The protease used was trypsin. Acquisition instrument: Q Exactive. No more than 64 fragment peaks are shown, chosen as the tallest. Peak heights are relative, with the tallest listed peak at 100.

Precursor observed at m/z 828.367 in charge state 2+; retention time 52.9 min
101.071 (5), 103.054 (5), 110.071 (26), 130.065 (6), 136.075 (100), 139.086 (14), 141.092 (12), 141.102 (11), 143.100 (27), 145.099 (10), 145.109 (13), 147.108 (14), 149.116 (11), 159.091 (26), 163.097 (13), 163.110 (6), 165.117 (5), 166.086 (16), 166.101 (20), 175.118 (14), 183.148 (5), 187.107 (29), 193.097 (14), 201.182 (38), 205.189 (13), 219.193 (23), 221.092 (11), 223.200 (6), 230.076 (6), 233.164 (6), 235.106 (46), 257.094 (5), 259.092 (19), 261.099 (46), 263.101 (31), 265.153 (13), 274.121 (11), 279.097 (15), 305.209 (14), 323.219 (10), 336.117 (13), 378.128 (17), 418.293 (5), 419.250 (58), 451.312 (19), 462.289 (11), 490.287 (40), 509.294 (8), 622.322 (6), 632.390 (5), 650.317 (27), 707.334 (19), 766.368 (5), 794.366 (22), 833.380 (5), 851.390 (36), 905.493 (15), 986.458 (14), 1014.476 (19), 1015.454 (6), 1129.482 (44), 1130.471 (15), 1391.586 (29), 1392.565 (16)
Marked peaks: 136.08: imm(Y) | 166.09: y1 | 265.15: y2 | 305.21: intact tag | 336.12: int GYD | 378.13: int DFD | 419.25: b1 | 462.29: a2 | 490.29: b2 | 622.32: a3 | 650.32: b3 | 707.33: b4 | 794.37: b5 | 833.38: b6-H2O | 851.39: b6 | 986.46: a7 | 1014.48: b7 | 1129.48: b8 | 1391.59: b10
Proposed peptide: (+304.21)-NAC(+57.02)GSGYDFDVF
ID confidence: 99%
PTMs: an iTRAQ 8-plex tag on the N-terminus and carbamidomethylation on C3; Chemical formula: C66[13C]7H102N17[15N]O24S; Calculated mass: 1654.7240 Da; Bond coverage: 10 of 11; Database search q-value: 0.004; Observed mass: 1654.719 Da; Cleavage: one end was not made by the enzyme; Order not shown by the fragments: F9-D10